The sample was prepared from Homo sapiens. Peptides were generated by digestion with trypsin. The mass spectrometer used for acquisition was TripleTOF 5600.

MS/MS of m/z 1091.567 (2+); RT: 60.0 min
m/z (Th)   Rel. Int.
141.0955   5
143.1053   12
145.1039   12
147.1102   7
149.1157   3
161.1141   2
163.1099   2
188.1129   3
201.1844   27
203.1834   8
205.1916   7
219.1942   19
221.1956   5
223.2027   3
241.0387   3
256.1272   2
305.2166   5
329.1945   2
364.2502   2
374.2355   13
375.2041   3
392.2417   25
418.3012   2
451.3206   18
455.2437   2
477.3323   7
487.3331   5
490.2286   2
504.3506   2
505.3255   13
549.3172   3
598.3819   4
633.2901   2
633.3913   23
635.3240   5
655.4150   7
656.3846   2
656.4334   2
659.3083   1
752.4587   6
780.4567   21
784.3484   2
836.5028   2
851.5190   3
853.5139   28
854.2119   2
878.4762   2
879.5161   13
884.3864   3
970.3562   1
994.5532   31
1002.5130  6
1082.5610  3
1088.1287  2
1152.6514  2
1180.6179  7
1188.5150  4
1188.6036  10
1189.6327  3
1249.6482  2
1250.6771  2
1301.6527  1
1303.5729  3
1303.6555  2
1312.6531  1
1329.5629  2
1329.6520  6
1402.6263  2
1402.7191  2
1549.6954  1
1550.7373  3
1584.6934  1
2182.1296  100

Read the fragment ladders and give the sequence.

Taking the precursor at m/z 1091.567 with its charge of 2+, we get a neutral mass of 2181.119 Da.

In the y series, reading runs from the C-terminus and begins at water plus a proton (19.018):
y1 451.3206: +432.3028 = K(+304.21)
y2 598.3819: +147.0613 = F
y3 655.4150: +57.0331 = G
y5 853.5139: +198.0989 = maybe P + T; order not shown
y6 1002.5130: +148.9991 = C(+45.99)
y7 1188.6036: +186.0906 = W
Last y ion to MH+: 993.52 = unidentified residues

We read the b series from the N-terminus, starting from a proton (1.007):
b1 392.2417: +391.2344 = S with the terminal +304.21
b2 505.3255: +113.0838 = L/I
b3 633.3913: +128.0658 = Q
b4 780.4567: +147.0654 = F
b5 879.5161: +99.0594 = V
b6 994.5532: +115.0371 = D
b7 1180.6179: +186.0647 = W

These steps get as far as (itraq8)-SLQFVDWC(mmts){198.0989}GFK(itraq8), leaving the gaps open. Each L may be isoleucine.

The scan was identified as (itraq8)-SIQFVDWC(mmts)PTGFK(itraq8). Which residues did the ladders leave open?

198.0989: PT, 198.100 by calculation
Calculated mass 2181.121 Da; observed 2181.119 Da.

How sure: 99%
What each peak is:
305.22  tag ion
364.25  a1
375.20  int. QFV
392.24  b1
451.32  y1
477.33  a2
490.23  int. QFVD
505.33  b2
598.38  y2
633.39  b3
655.42  y3
752.46  a4
780.46  b4
853.51  y5
879.52  b5
994.55  b6
1002.51  y6
1082.56  prec-H2O 2+
1180.62  b7
1188.60  y7
1329.65  b8
2182.13  prec